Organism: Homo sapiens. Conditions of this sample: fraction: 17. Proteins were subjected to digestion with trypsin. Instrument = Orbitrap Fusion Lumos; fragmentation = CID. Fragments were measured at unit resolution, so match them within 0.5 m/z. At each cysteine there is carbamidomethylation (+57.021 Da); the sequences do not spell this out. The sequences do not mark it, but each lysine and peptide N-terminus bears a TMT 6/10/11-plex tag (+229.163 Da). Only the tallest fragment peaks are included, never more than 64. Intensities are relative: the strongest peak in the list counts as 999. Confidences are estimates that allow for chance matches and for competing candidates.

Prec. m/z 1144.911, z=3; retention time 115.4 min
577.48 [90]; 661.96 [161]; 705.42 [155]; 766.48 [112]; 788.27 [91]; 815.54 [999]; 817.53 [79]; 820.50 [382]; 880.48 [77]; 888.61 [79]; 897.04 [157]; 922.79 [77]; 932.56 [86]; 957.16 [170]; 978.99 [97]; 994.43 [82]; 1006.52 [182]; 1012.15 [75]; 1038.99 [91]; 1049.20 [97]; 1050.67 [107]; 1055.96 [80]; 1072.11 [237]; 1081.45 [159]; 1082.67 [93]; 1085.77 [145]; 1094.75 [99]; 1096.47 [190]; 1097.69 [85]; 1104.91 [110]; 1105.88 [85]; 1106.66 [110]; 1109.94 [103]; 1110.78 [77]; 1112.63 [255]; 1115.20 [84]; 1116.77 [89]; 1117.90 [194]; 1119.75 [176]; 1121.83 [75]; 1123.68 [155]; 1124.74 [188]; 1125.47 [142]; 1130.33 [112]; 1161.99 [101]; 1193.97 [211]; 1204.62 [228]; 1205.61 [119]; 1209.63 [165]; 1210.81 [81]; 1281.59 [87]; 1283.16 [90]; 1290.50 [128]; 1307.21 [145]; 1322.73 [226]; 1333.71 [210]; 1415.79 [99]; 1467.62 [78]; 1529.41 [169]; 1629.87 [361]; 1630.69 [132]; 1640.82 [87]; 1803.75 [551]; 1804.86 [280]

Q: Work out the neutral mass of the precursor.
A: 3431.711 Da, from (m/z − 1.00728) × 3.

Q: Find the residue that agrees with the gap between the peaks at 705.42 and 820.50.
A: The step is 115.08; aspartate (D) has residue mass 115.03 and matches it.

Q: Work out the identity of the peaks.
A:
766.48,y4
880.48,y5 +N
994.43,y7 +GG
1081.45,y8 +S
1209.63,y9 +Q
1322.73,y10 +I
661.96,y10^2+
1629.87,y13 +PPI
815.54,y13^2+
897.04,y14^2+ +Y
1050.67,y16^2+ +M(+15.99)C
1115.20,y17^2+ +E
1307.21,y21^2+
577.48,b3 +YLA
705.42,b5 +GA
820.50,b6 +D
1204.62,b10
1333.71,b11 +E
1640.82,b13 +M(+15.99)C
1803.75,b14 +Y
1055.96,b17^2+ +PPI
1112.63,b18^2+ +I
1415.79,b24^2+
1529.41,b26^2+ +NL
1205.61,b10 isotope
1210.81,y9 isotope
1630.69,y13 isotope
1804.86,b14 isotope

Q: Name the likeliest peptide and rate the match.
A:
  YLAGADPSTVEM(+15.99)CYPPIIQSGGNYNLK (prob. 99%)

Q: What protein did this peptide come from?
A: FACT complex subunit SPT16 (SUPT16H, Q9Y5B9), residues 230 to 256.

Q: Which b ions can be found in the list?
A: b3, b5, b6, b10, b11, b13, b14, b17, b18, b24 and b26.

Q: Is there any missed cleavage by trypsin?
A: No.